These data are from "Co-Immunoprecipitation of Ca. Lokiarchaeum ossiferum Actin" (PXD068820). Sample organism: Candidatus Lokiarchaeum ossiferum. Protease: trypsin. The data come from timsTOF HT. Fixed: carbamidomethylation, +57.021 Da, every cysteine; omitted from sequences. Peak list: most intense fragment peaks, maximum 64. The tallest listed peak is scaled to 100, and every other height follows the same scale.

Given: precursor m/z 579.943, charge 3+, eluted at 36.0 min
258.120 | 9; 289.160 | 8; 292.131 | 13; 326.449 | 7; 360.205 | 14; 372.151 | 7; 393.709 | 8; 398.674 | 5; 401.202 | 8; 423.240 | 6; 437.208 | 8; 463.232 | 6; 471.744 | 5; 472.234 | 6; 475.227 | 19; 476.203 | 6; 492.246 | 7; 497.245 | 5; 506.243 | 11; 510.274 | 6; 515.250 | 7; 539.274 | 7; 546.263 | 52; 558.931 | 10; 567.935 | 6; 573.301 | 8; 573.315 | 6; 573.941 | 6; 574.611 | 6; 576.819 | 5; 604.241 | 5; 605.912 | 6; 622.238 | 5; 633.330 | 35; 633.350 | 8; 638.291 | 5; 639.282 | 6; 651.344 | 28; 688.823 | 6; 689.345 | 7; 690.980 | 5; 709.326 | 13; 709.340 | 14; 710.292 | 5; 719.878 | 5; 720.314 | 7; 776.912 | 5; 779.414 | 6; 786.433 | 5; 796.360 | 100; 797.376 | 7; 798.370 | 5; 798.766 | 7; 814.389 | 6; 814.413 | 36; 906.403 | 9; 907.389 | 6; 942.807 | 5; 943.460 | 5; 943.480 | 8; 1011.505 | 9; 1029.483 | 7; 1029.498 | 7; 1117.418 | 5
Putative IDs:
1) DIHATIYQSYADANR (99%)
Elemental formula: C75H112N22O26 | Theoretical neutral mass: 1736.8118 Da | Bonds covered: 9 of 14 | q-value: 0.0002 | Order not shown by the fragments: D1-A4, T5-I6, N14-R15
Peak annotations: 289.160: y2+; 360.205: y3+; 475.227: y4+; 546.263: y5+; 709.326: y6+; 796.360: y7+; 437.208: b4+; 651.344: b6+; 814.413: b7+; 471.744: b8++; 1029.498: b9+; 515.250: b9++; 906.403: y8-H2O+; 907.389: y8-NH3+; 633.330: b6-H2O+; 463.232: b8-NH3++; 1011.505: b9-H2O+; 506.243: b9-H2O++; 573.941: precursor-H2O+++; 292.131: internal-YQ; 372.151: internal-ADAN; 492.246: internal-IYQS